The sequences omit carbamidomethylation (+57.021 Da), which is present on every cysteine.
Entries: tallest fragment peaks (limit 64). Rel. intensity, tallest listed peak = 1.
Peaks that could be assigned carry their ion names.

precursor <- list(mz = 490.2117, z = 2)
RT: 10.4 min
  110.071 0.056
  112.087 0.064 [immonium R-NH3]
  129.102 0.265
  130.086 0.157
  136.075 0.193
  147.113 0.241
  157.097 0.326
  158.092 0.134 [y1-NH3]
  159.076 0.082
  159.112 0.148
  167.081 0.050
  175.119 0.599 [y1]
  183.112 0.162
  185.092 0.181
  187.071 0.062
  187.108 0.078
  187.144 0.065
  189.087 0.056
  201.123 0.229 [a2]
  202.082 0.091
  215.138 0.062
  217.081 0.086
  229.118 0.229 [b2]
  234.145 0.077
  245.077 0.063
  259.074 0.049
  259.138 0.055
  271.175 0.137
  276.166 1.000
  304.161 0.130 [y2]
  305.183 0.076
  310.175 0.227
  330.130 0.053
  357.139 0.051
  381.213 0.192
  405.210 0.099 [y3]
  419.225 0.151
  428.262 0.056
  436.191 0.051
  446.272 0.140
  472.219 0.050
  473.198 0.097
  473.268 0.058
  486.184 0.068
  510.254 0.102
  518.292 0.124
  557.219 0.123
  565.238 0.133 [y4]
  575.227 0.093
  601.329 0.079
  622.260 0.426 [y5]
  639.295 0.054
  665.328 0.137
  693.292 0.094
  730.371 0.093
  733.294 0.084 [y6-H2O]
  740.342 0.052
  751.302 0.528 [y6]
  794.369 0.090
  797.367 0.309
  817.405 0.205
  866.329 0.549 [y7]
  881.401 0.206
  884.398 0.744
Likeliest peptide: LDEGCTER
Posterior probability: 99%
Runners-up: none
Calculated mass: 978.4077 Da | Observed mass: 978.409 Da

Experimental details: Proteins were digested with trypsin. Fragment spectra were generated by HCD and measured on Q Exactive.